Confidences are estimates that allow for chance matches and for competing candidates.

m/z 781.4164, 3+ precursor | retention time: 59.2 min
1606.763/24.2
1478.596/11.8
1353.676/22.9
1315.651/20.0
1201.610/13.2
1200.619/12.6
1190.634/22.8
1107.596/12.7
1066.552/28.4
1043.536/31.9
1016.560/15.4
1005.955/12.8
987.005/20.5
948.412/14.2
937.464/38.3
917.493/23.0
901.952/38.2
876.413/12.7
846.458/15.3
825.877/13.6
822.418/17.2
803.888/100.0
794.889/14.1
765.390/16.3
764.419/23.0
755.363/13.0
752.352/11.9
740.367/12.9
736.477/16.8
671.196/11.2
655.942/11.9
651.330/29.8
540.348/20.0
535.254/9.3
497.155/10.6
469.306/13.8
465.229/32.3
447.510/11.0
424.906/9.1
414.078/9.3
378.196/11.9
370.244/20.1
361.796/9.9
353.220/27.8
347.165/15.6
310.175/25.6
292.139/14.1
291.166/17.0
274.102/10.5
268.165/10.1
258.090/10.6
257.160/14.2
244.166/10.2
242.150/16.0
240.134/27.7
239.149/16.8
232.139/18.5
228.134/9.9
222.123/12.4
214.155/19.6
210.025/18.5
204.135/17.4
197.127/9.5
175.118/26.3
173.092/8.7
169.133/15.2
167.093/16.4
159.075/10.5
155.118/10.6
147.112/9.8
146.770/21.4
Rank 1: KQIVAPVPH[Carbamidomethyl]DSYSVLSVSSSGK (strong, 85%)
Mods: carbamidomethylation on H9
Formula: C103H168N28O34
Theoretical neutral mass: 2341.2278 Da
Bond coverage: 15 of 21
Residues the ladder does not order: K1-Q2, P6-V7, S11-V14, S16-V17
Peak annotations: 147.112 [y1], 204.135 [y2], 291.166 [y3], 378.196 [y4], 465.229 [y5], 651.330 [y7], 764.419 [y8], 1200.619 [y12], 1315.651 [y13], 755.363 [y14++], 1606.763 [y15], 803.888 [y15++], 901.952 [y17++], 937.464 [y18++], 987.005 [y19++], 1043.536 [y20++], 257.160 [b2], 370.244 [b3], 469.306 [b4], 540.348 [b5], 736.477 [b7], 846.458 [b15++], 794.889 [y15-H2O++], 239.149 [b2-H2O], 240.134 [b2-NH3], 353.220 [b3-NH3], 169.133 [int. PV-CO], 197.127 [int. PV], 214.155 [int. QI-CO], 242.150 [int. QI], 268.165 [int. VAP], 292.139 [int. PH[Carbamidomethyl]]

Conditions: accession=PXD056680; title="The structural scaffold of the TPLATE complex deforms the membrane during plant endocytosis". Species of origin: Arabidopsis thaliana. Proteolytic enzyme: trypsin.